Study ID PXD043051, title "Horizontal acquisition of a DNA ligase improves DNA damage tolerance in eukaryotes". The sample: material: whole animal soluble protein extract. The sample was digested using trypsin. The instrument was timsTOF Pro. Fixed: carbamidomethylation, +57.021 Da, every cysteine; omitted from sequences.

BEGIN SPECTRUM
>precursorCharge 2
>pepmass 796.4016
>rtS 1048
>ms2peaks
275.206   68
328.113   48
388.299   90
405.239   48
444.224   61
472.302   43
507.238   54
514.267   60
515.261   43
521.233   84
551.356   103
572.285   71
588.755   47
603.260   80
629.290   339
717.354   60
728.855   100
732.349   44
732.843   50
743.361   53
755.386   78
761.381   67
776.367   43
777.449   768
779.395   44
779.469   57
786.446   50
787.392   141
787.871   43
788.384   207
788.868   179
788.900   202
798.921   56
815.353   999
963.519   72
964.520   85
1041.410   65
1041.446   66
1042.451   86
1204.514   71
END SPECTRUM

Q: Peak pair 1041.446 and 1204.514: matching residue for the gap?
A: Gap of 163.068 observed, consistent with residue mass 163.063 for tyrosine (Y).

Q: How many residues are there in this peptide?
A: 13 amino acid residues.

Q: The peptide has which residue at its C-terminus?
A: The residue is lysine (K).

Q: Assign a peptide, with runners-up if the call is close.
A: VREEDADPEYLKK, 0.99

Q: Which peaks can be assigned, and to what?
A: 275.206 y2, 388.299 y3, 514.267 b4, 521.233 b9++, 551.356 y4, 629.290 b5, 777.449 y6, 787.392 precursor-H2O++, 815.353 b7, 963.519 y8, 964.520 y8 iso1, 1041.446 b9, 1204.514 b10

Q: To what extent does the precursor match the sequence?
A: The mass error is -0.2 ppm, as the calculated m/z is 796.4018.

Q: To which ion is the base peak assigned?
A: What appears at m/z 815.353 is b7, namely the first 7 residues (VREEDAD), charge 1+.

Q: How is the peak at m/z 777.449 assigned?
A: Peak m/z 777.449 -> y6: the last 6 residues (PEYLKK), charge 1+.